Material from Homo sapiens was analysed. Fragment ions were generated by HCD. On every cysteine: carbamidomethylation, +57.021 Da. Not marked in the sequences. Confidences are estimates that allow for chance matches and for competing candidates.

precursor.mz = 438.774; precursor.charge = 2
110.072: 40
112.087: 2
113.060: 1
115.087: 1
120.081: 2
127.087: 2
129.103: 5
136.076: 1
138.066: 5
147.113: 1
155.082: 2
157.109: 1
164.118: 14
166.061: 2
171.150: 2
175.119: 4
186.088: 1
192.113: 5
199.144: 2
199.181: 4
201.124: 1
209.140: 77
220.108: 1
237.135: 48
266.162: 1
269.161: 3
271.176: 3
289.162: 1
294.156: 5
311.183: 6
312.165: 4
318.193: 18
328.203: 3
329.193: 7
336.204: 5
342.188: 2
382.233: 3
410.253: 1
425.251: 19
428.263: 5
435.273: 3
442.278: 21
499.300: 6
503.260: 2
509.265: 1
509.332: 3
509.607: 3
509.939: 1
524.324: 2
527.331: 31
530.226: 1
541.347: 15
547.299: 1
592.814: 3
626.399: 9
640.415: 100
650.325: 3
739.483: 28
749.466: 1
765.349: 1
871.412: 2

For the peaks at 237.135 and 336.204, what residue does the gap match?
The match is valine (V): gap 99.069, residue mass 99.068.

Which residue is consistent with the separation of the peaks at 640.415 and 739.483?
Observed 99.068, residue mass 99.068, matched to valine (V).

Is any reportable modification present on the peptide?
Modifications to report: none.

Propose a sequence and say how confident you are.
HVVVLGPR
Chance of being right: 0.99

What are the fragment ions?
y6 640.415; a2 209.140; b2 237.135; imm. H 110.072; y7 739.483; y4 442.278; y4-NH3 425.251; b3-H2O 318.193; y5 541.347; y3 329.193; y3-H2O 311.183; b3 336.204; y1 175.119; y3-NH3 312.165; y5++ 271.176; b4 435.273; internal VV 199.144; internal VV-CO 171.150; y5-NH3 524.324; internal GP-CO 127.087; internal GP 155.082; imm. R-NH3 112.087; y1-H2O 157.109